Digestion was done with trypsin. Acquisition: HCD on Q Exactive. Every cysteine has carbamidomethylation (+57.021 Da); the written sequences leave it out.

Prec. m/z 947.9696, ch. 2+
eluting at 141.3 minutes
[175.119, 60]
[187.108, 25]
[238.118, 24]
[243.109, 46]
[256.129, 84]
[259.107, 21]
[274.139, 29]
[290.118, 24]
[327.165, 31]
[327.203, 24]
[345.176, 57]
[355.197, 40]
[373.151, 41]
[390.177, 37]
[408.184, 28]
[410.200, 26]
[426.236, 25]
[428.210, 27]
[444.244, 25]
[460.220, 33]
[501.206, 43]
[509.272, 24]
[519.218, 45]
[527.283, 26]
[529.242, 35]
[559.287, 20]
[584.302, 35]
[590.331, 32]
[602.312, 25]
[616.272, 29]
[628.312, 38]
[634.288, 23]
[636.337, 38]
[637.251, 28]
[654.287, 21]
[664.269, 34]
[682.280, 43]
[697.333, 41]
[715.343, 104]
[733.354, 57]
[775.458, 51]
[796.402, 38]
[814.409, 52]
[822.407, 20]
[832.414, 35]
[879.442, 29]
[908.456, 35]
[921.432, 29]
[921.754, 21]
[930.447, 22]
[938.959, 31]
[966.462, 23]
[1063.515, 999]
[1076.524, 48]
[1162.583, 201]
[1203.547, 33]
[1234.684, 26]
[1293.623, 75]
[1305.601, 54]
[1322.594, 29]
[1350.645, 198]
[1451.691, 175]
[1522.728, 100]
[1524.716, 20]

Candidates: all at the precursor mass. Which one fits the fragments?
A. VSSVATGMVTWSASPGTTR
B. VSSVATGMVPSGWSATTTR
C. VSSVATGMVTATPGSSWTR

B
Compare the matched b and y ions: 13 for A, 15 for B and 13 for C.

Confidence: 0.99
Labelled peaks:
mz,ion
175.119,y1
187.108,b2
256.129,b3-18
274.139,b3
290.118,int TGM
345.176,int SSVA
355.197,b4-18
426.236,b5-18
444.244,b5
527.283,b6-18
584.302,b7-18
602.312,b7
715.343,b8-18
733.354,b8
814.409,b9-18
822.407,y7
832.414,b9
938.959,precursor-18^2
966.462,y9
1063.515,y10
1162.583,y11
1293.623,y12
1350.645,y13
1451.691,y14
1522.728,y15